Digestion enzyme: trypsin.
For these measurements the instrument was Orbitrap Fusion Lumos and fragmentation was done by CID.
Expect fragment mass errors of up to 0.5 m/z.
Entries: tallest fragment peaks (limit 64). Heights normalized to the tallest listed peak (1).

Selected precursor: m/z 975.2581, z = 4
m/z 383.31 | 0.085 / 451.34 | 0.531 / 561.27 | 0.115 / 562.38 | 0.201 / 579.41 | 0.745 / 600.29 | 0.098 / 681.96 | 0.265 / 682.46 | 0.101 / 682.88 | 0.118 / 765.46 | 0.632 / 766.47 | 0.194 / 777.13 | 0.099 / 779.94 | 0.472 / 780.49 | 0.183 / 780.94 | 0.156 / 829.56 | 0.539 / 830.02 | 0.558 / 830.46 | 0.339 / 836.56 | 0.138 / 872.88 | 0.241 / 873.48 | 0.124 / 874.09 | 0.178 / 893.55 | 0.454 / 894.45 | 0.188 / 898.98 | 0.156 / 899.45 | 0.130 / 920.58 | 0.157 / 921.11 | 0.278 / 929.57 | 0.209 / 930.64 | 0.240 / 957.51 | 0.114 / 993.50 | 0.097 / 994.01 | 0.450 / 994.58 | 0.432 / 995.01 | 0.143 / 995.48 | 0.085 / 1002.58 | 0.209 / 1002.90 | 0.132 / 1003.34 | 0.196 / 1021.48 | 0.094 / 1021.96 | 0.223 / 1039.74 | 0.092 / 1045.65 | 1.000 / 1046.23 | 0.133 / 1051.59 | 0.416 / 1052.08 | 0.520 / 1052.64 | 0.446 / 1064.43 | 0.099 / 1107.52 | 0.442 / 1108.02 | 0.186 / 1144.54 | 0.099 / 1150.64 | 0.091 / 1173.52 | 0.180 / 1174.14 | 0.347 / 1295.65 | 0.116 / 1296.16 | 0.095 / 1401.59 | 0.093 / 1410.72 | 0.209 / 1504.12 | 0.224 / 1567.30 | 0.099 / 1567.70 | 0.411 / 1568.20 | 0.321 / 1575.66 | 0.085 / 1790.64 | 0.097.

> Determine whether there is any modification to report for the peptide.
Yes. Modification list: a TMTpro tag on the N-terminus, a TMTpro tag on K4 and a TMTpro tag on K25.

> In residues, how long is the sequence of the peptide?
25 residues in total.

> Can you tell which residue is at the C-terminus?
The residue is lysine (K).

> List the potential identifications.
[+304.2071]-SFIK[+304.2071]DYPVVSIEDPFDQDDWGAWQK[+304.2071] (prob. 99%)

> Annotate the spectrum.
y1 = 451.34 | y2 = 579.41 | y3 = 765.46 | y3²⁺ = 383.31 | y4 = 836.56 | y5 = 893.55 | y10²⁺ = 777.13 | y12²⁺ = 898.98 | b5²⁺ = 600.29 | b6²⁺ = 681.96 | b8²⁺ = 779.94 | b9²⁺ = 829.56 | b10²⁺ = 872.88 | b11²⁺ = 929.57 | b12²⁺ = 994.01 | b13²⁺ = 1052.08 | b15²⁺ = 1174.14 | b17²⁺ = 1295.65 | b19²⁺ = 1410.72 | b22²⁺ = 1567.70 | y2-NH3 = 562.38 | y3 M+1 = 766.47 | y5 M+1 = 894.45

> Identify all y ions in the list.
y1, y2, y3, y4, y5, y10 and y12.

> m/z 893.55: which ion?
Peak at m/z 893.55, assigned y5: the last 5 residues (GAWQK), charge 1+.